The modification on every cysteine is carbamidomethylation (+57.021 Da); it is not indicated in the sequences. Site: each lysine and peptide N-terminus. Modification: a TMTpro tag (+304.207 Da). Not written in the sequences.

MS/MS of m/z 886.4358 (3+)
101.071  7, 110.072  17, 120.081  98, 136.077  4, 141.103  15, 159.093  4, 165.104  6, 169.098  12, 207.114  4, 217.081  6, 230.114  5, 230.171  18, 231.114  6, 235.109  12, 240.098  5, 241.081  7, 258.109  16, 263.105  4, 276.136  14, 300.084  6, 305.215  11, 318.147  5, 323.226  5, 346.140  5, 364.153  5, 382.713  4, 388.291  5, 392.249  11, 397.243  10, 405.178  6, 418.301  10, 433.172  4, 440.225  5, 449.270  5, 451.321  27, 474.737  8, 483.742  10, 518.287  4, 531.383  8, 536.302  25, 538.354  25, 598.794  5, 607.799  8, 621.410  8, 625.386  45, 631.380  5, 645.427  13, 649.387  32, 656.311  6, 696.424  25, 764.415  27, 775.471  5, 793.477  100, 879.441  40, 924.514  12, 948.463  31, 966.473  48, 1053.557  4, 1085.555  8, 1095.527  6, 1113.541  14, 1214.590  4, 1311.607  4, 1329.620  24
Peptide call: SGSIDDSFTDFQEMPASSK
P(correct): 99%
Matched intensity: 82% | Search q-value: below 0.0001 | Protein match: Synergin gamma (Synrg, Q5SV85) | Location: 465-483 | Protein's organism: Mus musculus
Identified fragments: 793.48 (y5) | 120.08 (immonium F) | 966.47 (b7) | 625.39 (y3) | 879.44 (b6) | 649.39 (b4) | 948.46 (b7-H2O) | 764.42 (b5) | 451.32 (y1) | 536.30 (b3) | 696.42 (y4) | 538.35 (y2) | 1329.62 (b10) | 258.11 (int QE) | 141.10 (int PA-CO) | 1113.54 (b8) | 276.14 (int FQ) | 235.11 (int SF) | 924.51 (y6) | 169.10 (int PA) | 392.25 (b1) | 305.22 (intact tag) | 397.24 (y5++) | 1085.56 (a8) | 101.07 (immonium Q) | 405.18 (int FQE) | 217.08 (int TD) | 1095.53 (b8-H2O) | 364.15 (int FTD) | 230.11 (int QE-CO) | 631.38 (b4-H2O) | 449.27 (b2) | 240.10 (int QE-H2O) | 775.47 (y5-H2O) | 346.14 (int FTD-H2O) | 263.11 (int DF) | 1053.56 (y7) | 518.29 (b3-H2O) | 1214.59 (b9) | 207.11 (int SF-CO) | 1311.61 (b10-H2O)

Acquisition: Sample source (organism): Mus musculus. Proteolysis: trypsin. The experiment used Orbitrap Fusion Lumos as its mass spectrometer.